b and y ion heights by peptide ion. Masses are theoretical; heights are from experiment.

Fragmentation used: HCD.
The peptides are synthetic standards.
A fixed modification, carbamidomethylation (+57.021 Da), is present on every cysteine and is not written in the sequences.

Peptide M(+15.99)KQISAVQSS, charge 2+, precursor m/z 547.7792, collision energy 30
BEGIN PEAKS
106.050,33 = y1
193.082,84 = y2
276.138,20 = b2
321.140,47 = y3
338.178,17 = b6²⁺
387.713,33 = b7²⁺
404.196,16 = b3
451.742,20 = b8²⁺
495.258,13 = b9²⁺
517.280,31 = b4
604.312,17 = b5
675.349,100 = b6
774.418,97 = b7
902.476,39 = b8
END PEAKS

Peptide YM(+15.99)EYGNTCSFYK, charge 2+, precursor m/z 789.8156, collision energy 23
BEGIN PEAKS
147.113,9 = y1
310.176,14 = y2
311.106,61 = b2
440.149,43 = b3
457.245,6 = y3
544.277,8 = y4
603.212,18 = b4
634.766,2 = y10²⁺
660.233,3 = b5
704.307,10 = y5
708.284,23 = y11²⁺
774.276,4 = b6
805.355,14 = y6
875.324,3 = b7
919.398,11 = y7
976.419,56 = y8
1035.355,1 = b8
1139.483,45 = y9
1268.525,100 = y10
1432.518,2 = b11
END PEAKS

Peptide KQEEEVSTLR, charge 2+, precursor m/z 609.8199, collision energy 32
BEGIN PEAKS
175.119,28 = y1
257.161,13 = b2
386.203,10 = b3
389.251,5 = y3
476.283,22 = y4
515.246,4 = b4
545.772,6 = y9²⁺
575.351,19 = y5
704.394,24 = y6
833.436,38 = y7
962.479,100 = y8
1090.537,69 = y9
END PEAKS

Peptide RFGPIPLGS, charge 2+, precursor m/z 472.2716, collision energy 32
BEGIN PEAKS
106.050,10 = y1
163.071,12 = y2
276.155,2 = y3
361.198,6 = b3
373.208,18 = y4
458.251,4 = b4
571.335,100 = b5
781.472,17 = b7
838.493,6 = b8
END PEAKS

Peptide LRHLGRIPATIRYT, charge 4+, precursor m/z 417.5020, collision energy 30
BEGIN PEAKS
120.066,83 = y1
204.129,26 = b3²⁺
245.158,12 = b6³⁺
270.192,35 = b2
282.852,11 = b7³⁺
315.203,18 = b8³⁺
338.882,20 = b9³⁺
367.233,73 = b6²⁺
407.251,66 = b3
411.229,7 = y7²⁺
423.775,46 = b7²⁺
466.605,9 = y12³⁺
472.301,7 = b8²⁺
507.820,100 = b9²⁺
516.648,88 = b13³⁺
518.639,20 = y13³⁺
552.314,9 = y4
558.343,6 = b10²⁺
574.333,85 = y10²⁺
630.875,52 = y11²⁺
653.362,34 = y5
724.399,10 = y6
821.452,11 = y7
END PEAKS

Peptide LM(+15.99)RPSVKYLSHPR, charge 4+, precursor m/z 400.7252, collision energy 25
BEGIN PEAKS
136.589,5 = y2²⁺
175.119,16 = y1
205.119,7 = y3²⁺
209.118,4 = b3²⁺
248.635,5 = y4²⁺
258.142,21 = y6³⁺
261.127,4 = b2
272.172,88 = y2
300.840,4 = y7³⁺
301.160,4 = b5²⁺
305.177,5 = y5²⁺
386.709,25 = y6²⁺
395.224,5 = y10³⁺
409.231,16 = y3
414.742,2 = b7²⁺
417.228,5 = b3
443.576,11 = b11³⁺
447.258,23 = y11³⁺
450.756,21 = y7²⁺
496.263,100 = y4
500.290,7 = y8²⁺
543.806,14 = y9²⁺
592.333,5 = y10²⁺
596.331,7 = b10²⁺
601.313,5 = b5
609.347,19 = y5
700.381,9 = b6
772.410,18 = y6
END PEAKS

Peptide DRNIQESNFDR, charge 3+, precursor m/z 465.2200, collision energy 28
BEGIN PEAKS
175.119,27 = y1
219.111,2 = y3²⁺
250.135,4 = b4²⁺
272.135,8 = b2
276.132,2 = y4²⁺
290.146,19 = y2
314.164,10 = b5²⁺
319.648,2 = y5²⁺
378.685,8 = b6²⁺
386.178,73 = b3
422.201,1 = b7²⁺
437.214,43 = y3
448.199,4 = y7²⁺
499.262,100 = b4
551.257,55 = y4
627.321,47 = b5
638.289,88 = y5
756.363,27 = b6
767.332,88 = y6
895.390,6 = y7
957.438,2 = b8
END PEAKS

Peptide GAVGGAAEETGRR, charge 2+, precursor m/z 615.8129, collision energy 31
BEGIN PEAKS
129.066,9 = b2
175.119,92 = y1
228.134,25 = b3
409.709,16 = y7²⁺
413.214,14 = b6
473.739,14 = y9²⁺
484.251,18 = b7
489.289,51 = y4
502.249,70 = y10²⁺
551.784,100 = y11²⁺
587.302,29 = y12²⁺
613.294,17 = b8
618.332,41 = y5
818.411,19 = y7
1003.492,47 = y10
1056.507,46 = b12
END PEAKS

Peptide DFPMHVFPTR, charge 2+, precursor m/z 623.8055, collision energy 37
BEGIN PEAKS
175.119,25 = y1
263.103,11 = b2
360.155,9 = b3
373.219,27 = y3
378.711,61 = y6²⁺
444.231,9 = y7²⁺
492.758,19 = y8²⁺
520.288,100 = y4
566.292,4 = y9²⁺
619.356,71 = y5
628.255,5 = b5
727.323,2 = b6
756.415,55 = y6
887.456,29 = y7
984.508,36 = y8
END PEAKS

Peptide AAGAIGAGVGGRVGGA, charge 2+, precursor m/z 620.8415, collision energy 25
BEGIN PEAKS
143.081,5 = b2
200.103,13 = b3
204.098,3 = y3
271.140,65 = b4
303.166,4 = y4
384.224,38 = b5
429.233,1 = y11²⁺
441.246,13 = b6
459.267,2 = y5
469.762,4 = b12²⁺
485.775,16 = y12²⁺
512.283,17 = b7
516.289,12 = y6
519.296,5 = b13²⁺
521.294,3 = y13²⁺
547.807,3 = b14²⁺
549.804,7 = y14²⁺
569.304,7 = b8
573.310,57 = y7
576.318,2 = b15²⁺
585.323,2 = y15²⁺
668.373,13 = b9
672.379,12 = y8
725.394,3 = b10
729.400,54 = y9
800.437,21 = y10
857.459,100 = y11
970.543,23 = y12
1037.585,2 = b13
1041.580,1 = y13
1098.601,3 = y14
END PEAKS

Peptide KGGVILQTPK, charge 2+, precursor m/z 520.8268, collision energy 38
BEGIN PEAKS
147.113,34 = y1
186.124,8 = b2
243.145,5 = b3
244.166,100 = y2
342.214,12 = b4
345.213,26 = y3
455.298,18 = b5
473.272,11 = y4
568.382,17 = b6
586.356,17 = y5
696.440,8 = b7
699.440,18 = y6
797.488,8 = b8
798.508,6 = y7
855.530,8 = y8
894.541,8 = b9
912.551,31 = y9
END PEAKS

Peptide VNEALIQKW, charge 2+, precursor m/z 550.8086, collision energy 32
BEGIN PEAKS
205.097,37 = y1
214.119,82 = b2
333.192,100 = y2
343.161,45 = b3
414.198,25 = b4
461.251,47 = y3
527.282,20 = b5
574.335,54 = y4
640.366,6 = b6
687.419,54 = y5
758.456,51 = y6
887.499,52 = y7
1001.541,40 = y8
END PEAKS

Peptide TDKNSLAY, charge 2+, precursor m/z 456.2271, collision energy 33
BEGIN PEAKS
182.081,100 = y1
217.082,5 = b2
253.118,23 = y2
273.630,2 = b5²⁺
330.172,3 = b6²⁺
345.177,3 = b3
459.220,5 = b4
546.252,13 = b5
659.336,10 = b6
695.372,5 = y6
730.373,5 = b7
810.399,2 = y7
END PEAKS